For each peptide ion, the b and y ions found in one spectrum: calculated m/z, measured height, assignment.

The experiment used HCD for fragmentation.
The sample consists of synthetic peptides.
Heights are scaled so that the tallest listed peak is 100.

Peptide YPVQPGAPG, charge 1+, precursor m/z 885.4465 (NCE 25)
173.0921 = 16 = y(2),
244.1292 = 2 = y(3),
261.1234 = 5 = b(2),
301.1506 = 1 = y(4),
360.1918 = 7 = b(3),
398.2034 = 99 = y(5),
488.2504 = 75 = b(4),
526.2620 = 15 = y(6),
585.3031 = 6 = b(5),
642.3246 = 7 = b(6),
713.3617 = 100 = b(7),
722.3832 = 4 = y(8),
810.4145 = 3 = b(8)

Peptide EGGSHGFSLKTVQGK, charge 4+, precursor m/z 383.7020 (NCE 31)
147.1128 = 23 = y(1),
187.0713 = 4 = b(2),
204.1343 = 44 = y(2),
216.1343 = 2 = y(4)^2,
266.6581 = 3 = y(5)^2,
330.7056 = 20 = y(6)^2,
332.1928 = 40 = y(3),
387.2476 = 4 = y(7)^2,
401.2278 = 24 = y(11)^3,
430.2385 = 18 = y(12)^3,
430.7636 = 16 = y(8)^2,
431.2613 = 49 = y(4),
449.2456 = 25 = y(13)^3,
468.2528 = 43 = y(14)^3,
504.2979 = 5 = y(9)^2,
532.3090 = 100 = y(5),
532.8086 = 27 = y(10)^2,
600.8040 = 2 = b(12)^2,
601.3380 = 13 = y(11)^2,
644.8541 = 3 = y(12)^2,
660.4039 = 33 = y(6),
773.4880 = 4 = y(7),
860.5200 = 5 = y(8),
1064.6099 = 2 = y(10)

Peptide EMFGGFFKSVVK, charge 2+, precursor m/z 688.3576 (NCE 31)
147.1128 = 53 = y(1),
246.1812 = 33 = y(2),
261.0904 = 61 = b(2),
345.2496 = 6 = y(3),
408.1588 = 2 = b(3),
427.7604 = 7 = y(7)^2,
432.2816 = 23 = y(4),
456.2711 = 17 = y(8)^2,
484.7818 = 33 = y(9)^2,
558.3160 = 88 = y(10)^2,
560.3766 = 20 = y(5),
623.8363 = 24 = y(11)^2,
707.4450 = 30 = y(6),
854.5134 = 16 = y(7),
911.5349 = 35 = y(8),
968.5564 = 100 = y(9),
1031.4655 = 7 = b(9),
1115.6248 = 80 = y(10),
1130.5339 = 10 = b(10),
1229.6023 = 2 = b(11)

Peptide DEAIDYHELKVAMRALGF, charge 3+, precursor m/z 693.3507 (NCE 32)
166.0863 = 53 = y(1),
245.0768 = 100 = b(2),
316.1139 = 51 = b(3),
686.3819 = 25 = y(12)^2,
694.3705 = 12 = y(6),
765.4076 = 47 = y(7),
767.9136 = 43 = y(13)^2,
825.4271 = 83 = y(14)^2,
864.4760 = 36 = y(8),
881.9691 = 67 = y(15)^2,
917.4876 = 93 = y(16)^2,
992.5710 = 15 = y(9),
1105.6550 = 13 = y(10),
1234.6976 = 10 = y(11)

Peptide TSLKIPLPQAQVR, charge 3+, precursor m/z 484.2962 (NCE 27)
175.1190 = 4 = y(1),
189.0870 = 7 = b(2),
274.1874 = 2 = y(2),
302.1711 = 1 = b(3),
320.7050 = 35 = b(6)^2,
349.7008 = 100 = y(6)^2,
377.2471 = 3 = b(7)^2,
402.2459 = 6 = y(3),
425.7735 = 3 = b(8)^2,
430.2660 = 4 = b(4),
454.7693 = 3 = y(8)^2,
473.2831 = 28 = y(4),
489.8028 = 2 = b(9)^2,
511.3113 = 1 = y(9)^2,
543.3501 = 19 = b(5),
575.3588 = 1 = y(10)^2,
601.3416 = 16 = y(5),
631.9008 = 4 = y(11)^2,
640.4028 = 15 = b(6),
675.4168 = 2 = y(12)^2,
698.3944 = 57 = y(6),
753.4869 = 27 = b(7),
908.5312 = 5 = y(8)

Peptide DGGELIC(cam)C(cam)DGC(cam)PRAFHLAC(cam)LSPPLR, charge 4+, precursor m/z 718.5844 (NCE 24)
173.0557 = 6 = b(2),
175.1190 = 5 = y(1),
230.0771 = 12 = b(3),
359.1198 = 30 = b(4),
472.2038 = 28 = b(5),
482.3085 = 5 = y(4),
569.3406 = 7 = y(5),
585.2878 = 11 = b(6),
617.9871 = 4 = y(16)^3,
656.3295 = 11 = y(17)^3,
682.4246 = 4 = y(6),
709.6730 = 18 = y(18)^3,
763.0165 = 100 = y(19)^3,
800.7112 = 71 = y(20)^3,
838.4059 = 38 = y(21)^3,
842.4553 = 7 = y(7),
913.4924 = 10 = y(8),
926.4771 = 4 = y(16)^2,
983.9905 = 5 = y(17)^2,
1064.0059 = 4 = y(18)^2,
1144.0212 = 4 = y(19)^2

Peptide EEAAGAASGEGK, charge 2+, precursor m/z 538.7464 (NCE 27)
147.1128 = 5 = y(1),
204.1343 = 8 = y(2),
259.0925 = 20 = b(2),
330.1296 = 12 = b(3),
333.1768 = 1 = y(3),
374.1852 = 5 = y(9)^2,
390.1983 = 8 = y(4),
401.1667 = 2 = b(4),
409.7038 = 6 = y(10)^2,
458.1881 = 2 = b(5),
477.2303 = 21 = y(5),
548.2675 = 44 = y(6),
619.3046 = 21 = y(7),
676.3260 = 100 = y(8),
747.3632 = 41 = y(9),
818.4003 = 49 = y(10),
947.4429 = 2 = y(11)

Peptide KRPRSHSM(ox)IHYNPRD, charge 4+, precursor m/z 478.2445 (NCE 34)
134.0448 = 9 = y(1),
194.1030 = 2 = y(3)^2,
269.6823 = 5 = b(4)^2,
283.8316 = 3 = b(7)^3,
285.2033 = 3 = b(2),
290.1459 = 3 = y(2),
332.6561 = 10 = y(5)^2,
332.8434 = 5 = b(8)^3,
381.7277 = 4 = b(6)^2,
387.1987 = 71 = y(3),
401.1855 = 20 = y(6)^2,
416.2244 = 36 = b(10)^3,
425.2437 = 11 = b(7)^2,
470.5788 = 3 = b(11)^3,
498.7614 = 35 = b(8)^2,
501.2416 = 71 = y(4),
508.5931 = 20 = b(12)^3,
542.5916 = 10 = y(13)^3,
555.3035 = 38 = b(9)^2,
623.8329 = 37 = b(10)^2,
664.3049 = 100 = y(5),
762.3860 = 3 = b(12)^2,
801.3638 = 12 = y(6)

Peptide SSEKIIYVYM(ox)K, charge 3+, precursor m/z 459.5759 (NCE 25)
147.1128 = 16 = y(1),
175.0713 = 14 = b(2),
229.1094 = 2 = y(3)^2,
273.1501 = 2 = b(5)^2,
278.6436 = 11 = y(4)^2,
294.1482 = 18 = y(2),
304.1139 = 2 = b(3),
329.6921 = 1 = b(6)^2,
360.1753 = 19 = y(5)^2,
411.2238 = 2 = b(7)^2,
432.2089 = 17 = b(4),
457.2115 = 100 = y(3),
537.3068 = 7 = y(8)^2,
545.2930 = 74 = b(5),
556.2800 = 73 = y(4),
601.8281 = 13 = y(9)^2,
645.3441 = 21 = y(10)^2,
658.3770 = 67 = b(6),
719.3433 = 64 = y(5),
821.4404 = 38 = b(7),
832.4274 = 12 = y(6),
920.5088 = 3 = b(8),
945.5114 = 8 = y(7)